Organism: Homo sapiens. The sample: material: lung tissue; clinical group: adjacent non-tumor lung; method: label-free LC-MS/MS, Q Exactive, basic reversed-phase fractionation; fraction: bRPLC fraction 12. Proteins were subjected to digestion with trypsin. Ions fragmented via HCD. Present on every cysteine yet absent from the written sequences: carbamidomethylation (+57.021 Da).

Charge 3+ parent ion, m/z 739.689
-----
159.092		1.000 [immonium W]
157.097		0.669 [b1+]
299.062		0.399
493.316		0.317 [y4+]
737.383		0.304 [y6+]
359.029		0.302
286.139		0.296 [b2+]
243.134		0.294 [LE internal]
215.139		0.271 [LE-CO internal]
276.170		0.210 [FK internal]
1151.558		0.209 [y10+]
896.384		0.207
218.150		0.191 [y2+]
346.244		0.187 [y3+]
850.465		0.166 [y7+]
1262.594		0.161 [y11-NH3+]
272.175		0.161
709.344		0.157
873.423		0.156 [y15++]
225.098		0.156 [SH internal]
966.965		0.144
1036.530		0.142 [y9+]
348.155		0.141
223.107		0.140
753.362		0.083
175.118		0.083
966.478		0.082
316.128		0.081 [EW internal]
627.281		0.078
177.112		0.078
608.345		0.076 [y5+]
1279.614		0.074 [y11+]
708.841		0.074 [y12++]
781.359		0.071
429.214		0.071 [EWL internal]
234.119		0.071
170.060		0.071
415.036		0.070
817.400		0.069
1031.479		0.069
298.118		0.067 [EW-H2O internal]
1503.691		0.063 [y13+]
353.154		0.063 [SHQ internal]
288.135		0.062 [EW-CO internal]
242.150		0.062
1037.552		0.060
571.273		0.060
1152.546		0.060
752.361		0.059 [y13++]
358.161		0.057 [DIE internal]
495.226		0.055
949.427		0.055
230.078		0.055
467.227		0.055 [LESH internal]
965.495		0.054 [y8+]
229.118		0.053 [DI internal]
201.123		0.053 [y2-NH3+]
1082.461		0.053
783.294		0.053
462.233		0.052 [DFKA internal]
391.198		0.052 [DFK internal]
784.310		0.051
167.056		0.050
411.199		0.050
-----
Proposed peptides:
1. [Carbamyl]-IEWLESHQDADIEDFKAK | 0.99
Elemental formula: C98H145N25O34
Calculated monoisotopic mass: 2216.0386 Da
Backbone bonds with an ion: 15 of 17
Source protein: Endoplasmic reticulum chaperone BiP (HSPA5, P11021)
Precursor neutral mass: 2216.045 Da
Order not fixed by the main ion series: L4-E5, A17-K18